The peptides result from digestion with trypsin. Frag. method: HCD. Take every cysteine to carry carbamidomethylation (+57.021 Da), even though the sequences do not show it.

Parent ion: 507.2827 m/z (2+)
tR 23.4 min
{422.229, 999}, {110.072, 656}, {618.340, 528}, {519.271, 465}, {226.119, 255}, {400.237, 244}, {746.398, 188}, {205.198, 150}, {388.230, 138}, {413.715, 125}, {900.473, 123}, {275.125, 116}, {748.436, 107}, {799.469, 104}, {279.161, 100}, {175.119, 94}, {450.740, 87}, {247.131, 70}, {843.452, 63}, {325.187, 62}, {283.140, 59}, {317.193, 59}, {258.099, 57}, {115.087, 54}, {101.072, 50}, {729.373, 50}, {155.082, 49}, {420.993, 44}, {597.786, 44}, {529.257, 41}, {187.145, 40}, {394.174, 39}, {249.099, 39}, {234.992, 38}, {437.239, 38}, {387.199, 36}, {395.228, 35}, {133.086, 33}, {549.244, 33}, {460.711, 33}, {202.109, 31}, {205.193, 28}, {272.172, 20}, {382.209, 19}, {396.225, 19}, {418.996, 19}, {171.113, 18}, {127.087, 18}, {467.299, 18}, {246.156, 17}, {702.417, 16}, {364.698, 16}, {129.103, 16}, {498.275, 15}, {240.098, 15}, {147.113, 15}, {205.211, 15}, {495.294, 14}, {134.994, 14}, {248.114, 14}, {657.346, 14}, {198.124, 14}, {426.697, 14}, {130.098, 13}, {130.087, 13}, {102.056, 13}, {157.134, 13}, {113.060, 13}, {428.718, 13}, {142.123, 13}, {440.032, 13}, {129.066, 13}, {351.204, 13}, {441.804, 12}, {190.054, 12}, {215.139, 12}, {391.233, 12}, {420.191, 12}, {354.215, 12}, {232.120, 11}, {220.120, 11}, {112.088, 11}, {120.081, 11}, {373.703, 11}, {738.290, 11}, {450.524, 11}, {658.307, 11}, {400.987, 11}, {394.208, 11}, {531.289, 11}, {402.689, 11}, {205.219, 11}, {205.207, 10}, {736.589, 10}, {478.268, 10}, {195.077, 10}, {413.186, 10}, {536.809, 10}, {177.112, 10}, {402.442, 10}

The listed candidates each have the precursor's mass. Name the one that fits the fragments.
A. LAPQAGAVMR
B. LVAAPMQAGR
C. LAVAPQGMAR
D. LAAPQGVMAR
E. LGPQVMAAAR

E
Matched b and y ions per candidate: 3 for A, 3 for B, 4 for C, 4 for D and 15 for E.

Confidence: 99%
Labelled peaks: y1 +R 175.119, y2 +A 246.156, y3 +A 317.193, y4 +A 388.230, y5 +M 519.271, y6 +V 618.340, y7 +Q 746.398, y7++ 373.703, y8 +P 843.452, y8++ 422.229, y9 +G 900.473, y9++ 450.740, b2 +LG 171.113, b4 +PQ 396.225, b5 +V 495.294, y7-NH3 729.373, y8-NH3++ 413.715, b5-NH3 478.268, a5 467.299, parent-H2O++ 498.275, internal GP-CO 127.087, internal GP 155.082, internal PQ-CO 198.124, internal PQ 226.119, internal GPQ 283.140, internal PQV 325.187, internal GPQV 382.209, Imm-Q 101.072, Imm-R-NH3 112.088